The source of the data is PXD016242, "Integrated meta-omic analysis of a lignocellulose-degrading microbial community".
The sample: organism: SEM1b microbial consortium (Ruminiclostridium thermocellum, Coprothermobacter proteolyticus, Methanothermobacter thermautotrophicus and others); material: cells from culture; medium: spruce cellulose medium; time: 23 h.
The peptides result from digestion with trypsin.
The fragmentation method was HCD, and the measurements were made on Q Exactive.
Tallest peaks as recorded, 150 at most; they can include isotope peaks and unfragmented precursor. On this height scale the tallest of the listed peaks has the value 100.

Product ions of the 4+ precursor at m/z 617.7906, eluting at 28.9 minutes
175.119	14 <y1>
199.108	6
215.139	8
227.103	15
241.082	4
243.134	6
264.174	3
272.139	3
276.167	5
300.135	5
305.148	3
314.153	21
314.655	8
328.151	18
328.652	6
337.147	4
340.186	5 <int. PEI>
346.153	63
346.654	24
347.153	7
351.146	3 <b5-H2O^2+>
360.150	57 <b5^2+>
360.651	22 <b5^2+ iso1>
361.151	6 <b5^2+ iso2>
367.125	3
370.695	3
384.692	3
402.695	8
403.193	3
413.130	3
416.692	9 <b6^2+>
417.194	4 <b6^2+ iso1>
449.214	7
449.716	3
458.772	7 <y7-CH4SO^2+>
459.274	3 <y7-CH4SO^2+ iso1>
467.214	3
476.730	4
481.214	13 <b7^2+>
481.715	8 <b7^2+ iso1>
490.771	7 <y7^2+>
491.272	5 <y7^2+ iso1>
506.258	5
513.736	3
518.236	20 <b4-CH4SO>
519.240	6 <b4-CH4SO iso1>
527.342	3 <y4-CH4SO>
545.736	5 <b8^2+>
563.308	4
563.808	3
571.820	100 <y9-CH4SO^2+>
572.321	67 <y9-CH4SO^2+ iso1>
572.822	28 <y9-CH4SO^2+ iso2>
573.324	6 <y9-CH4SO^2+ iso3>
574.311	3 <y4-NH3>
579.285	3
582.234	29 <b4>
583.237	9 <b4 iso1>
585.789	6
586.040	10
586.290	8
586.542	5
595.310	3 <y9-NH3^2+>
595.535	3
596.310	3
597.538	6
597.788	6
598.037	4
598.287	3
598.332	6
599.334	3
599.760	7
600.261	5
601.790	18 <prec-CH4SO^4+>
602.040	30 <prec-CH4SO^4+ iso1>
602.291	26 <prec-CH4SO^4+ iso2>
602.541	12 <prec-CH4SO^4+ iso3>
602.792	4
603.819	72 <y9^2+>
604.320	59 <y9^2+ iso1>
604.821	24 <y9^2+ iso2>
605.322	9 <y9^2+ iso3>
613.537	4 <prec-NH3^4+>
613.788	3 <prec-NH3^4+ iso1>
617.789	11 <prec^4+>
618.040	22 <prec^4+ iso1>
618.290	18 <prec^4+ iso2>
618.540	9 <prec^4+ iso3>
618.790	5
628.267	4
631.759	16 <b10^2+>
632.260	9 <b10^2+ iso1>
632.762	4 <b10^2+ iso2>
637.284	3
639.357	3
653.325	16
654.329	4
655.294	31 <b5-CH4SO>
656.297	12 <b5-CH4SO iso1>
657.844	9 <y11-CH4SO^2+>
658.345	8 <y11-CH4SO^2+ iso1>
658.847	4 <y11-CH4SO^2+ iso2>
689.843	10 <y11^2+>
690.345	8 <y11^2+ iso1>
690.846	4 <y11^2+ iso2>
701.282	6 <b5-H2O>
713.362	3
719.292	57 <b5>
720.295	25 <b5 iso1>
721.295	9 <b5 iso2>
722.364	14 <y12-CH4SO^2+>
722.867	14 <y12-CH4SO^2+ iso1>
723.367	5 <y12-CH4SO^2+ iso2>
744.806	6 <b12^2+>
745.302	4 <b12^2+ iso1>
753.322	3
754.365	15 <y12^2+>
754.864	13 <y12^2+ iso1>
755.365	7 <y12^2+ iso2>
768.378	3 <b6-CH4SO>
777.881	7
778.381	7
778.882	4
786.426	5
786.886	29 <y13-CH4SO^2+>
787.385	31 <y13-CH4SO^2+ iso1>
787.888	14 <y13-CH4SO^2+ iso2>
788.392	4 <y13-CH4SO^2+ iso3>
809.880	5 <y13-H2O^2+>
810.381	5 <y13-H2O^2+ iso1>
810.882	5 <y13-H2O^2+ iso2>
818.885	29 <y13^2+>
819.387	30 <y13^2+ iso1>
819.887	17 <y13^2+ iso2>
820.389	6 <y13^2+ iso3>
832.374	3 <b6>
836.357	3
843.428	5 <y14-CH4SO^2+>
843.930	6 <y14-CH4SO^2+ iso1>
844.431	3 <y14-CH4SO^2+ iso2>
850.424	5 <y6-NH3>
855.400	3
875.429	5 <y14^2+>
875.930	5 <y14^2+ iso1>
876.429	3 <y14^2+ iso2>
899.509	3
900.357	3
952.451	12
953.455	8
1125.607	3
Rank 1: M[Oxidation]RYDHIEEGDPEIFELM[Oxidation]RR
Confidence: 99%
Lower-ranked matches: none in contention
Mods: oxidation on M1 and oxidation on M17
Share of listed intensity explained: 74%
Backbone bonds with an ion: 8 of 18
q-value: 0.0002
Source protein: Serine hydroxymethyltransferase (glyA, B5Y8G6)
Residues: 1-19
Protein's organism: Coprothermobacter proteolyticus